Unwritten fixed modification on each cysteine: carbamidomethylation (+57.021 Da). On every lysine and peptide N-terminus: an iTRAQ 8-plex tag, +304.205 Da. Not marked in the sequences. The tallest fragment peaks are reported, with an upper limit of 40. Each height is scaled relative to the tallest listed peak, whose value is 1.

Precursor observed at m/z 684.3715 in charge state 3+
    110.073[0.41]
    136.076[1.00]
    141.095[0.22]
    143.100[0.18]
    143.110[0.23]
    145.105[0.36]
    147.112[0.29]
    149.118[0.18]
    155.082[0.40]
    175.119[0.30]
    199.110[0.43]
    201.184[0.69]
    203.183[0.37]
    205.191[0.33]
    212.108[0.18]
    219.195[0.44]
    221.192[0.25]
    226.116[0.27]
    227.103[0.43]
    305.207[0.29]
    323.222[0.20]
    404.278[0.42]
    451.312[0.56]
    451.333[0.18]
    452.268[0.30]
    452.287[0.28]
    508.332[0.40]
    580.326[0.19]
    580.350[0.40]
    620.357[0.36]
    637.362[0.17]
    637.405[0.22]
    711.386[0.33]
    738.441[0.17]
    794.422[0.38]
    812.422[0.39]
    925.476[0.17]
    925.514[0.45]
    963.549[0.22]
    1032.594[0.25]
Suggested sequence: FQMTLYPGATEGK
Confidence: firm
Other possibilities: -
Modified residues: only the fixed ones; Calculated monoisotopic mass: 2050.1019 Da; Error: -4.5 ppm; Explained intensity: 37%; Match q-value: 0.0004; Organism: Felis catus; Precursor neutral mass: 2050.093 Da; Residues whose order the peaks leave open: P7-A9, T10-E11
Peaks accounted for:
    110.073[0.41] ?
    136.076[1.00] imm(Y)
    141.095[0.22] ?
    143.100[0.18] ?
    143.110[0.23] ?
    145.105[0.36] ?
    147.112[0.29] ?
    149.118[0.18] ?
    155.082[0.40] ?
    175.119[0.30] ?
    199.110[0.43] ?
    201.184[0.69] ?
    203.183[0.37] ?
    205.191[0.33] ?
    212.108[0.18] ?
    219.195[0.44] ?
    221.192[0.25] ?
    226.116[0.27] ?
    227.103[0.43] ?
    305.207[0.29] ?
    323.222[0.20] ?
    404.278[0.42] ?
    451.312[0.56] y1
    451.333[0.18] ?
    452.268[0.30] ?
    452.287[0.28] b1
    508.332[0.40] y2
    580.326[0.19] ?
    580.350[0.40] b2
    620.357[0.36] y9²⁺
    637.362[0.17] ?
    637.405[0.22] ?
    711.386[0.33] b3
    738.441[0.17] y4
    794.422[0.38] b4-H2O
    812.422[0.39] b4
    925.476[0.17] ?
    925.514[0.45] b5
    963.549[0.22] y7
    1032.594[0.25] ?

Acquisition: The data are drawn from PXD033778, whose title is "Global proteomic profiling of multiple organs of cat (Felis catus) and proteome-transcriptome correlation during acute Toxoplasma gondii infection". The sample was sourced from Felis catus. Conditions of this sample: time: 7 days post-infection. Protease used: trypsin. Data were collected on TripleTOF 5600.